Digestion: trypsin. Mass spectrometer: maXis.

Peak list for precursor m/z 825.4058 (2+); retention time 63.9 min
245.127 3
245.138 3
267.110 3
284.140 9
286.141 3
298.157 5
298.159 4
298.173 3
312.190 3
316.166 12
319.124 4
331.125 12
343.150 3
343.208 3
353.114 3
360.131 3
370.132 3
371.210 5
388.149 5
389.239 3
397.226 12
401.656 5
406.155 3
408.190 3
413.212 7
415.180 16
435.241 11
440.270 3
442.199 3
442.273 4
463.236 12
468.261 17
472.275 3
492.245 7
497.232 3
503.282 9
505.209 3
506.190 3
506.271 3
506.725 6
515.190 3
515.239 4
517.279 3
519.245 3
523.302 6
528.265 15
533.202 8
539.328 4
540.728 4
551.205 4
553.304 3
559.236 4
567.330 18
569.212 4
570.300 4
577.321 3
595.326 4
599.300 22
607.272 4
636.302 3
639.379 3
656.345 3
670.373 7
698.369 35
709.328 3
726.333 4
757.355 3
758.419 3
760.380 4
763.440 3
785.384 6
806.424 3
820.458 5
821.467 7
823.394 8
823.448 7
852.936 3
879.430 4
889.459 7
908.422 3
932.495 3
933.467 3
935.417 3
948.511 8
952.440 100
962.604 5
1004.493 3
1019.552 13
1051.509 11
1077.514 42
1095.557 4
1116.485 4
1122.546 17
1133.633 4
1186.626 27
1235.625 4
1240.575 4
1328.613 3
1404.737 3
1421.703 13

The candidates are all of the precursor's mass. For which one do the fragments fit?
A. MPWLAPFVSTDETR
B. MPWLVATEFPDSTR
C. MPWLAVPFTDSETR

C (MPWLAVPFTDSETR).

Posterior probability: 0.99
Peak identities: 492.245 [y4], 607.272 [y5], 952.440 [y8], 1051.509 [y9], 1122.546 [y10], 1235.625 [y11], 1421.703 [y12], 415.180 [b3], 528.265 [b4], 599.300 [b5], 698.369 [b6], 935.417 [y8-NH3], 670.373 [a6], 371.210 [int(WLA)], 397.226 [int(PWL)], 468.261 [int(PWLA)], 567.330 [int(PWLAV)]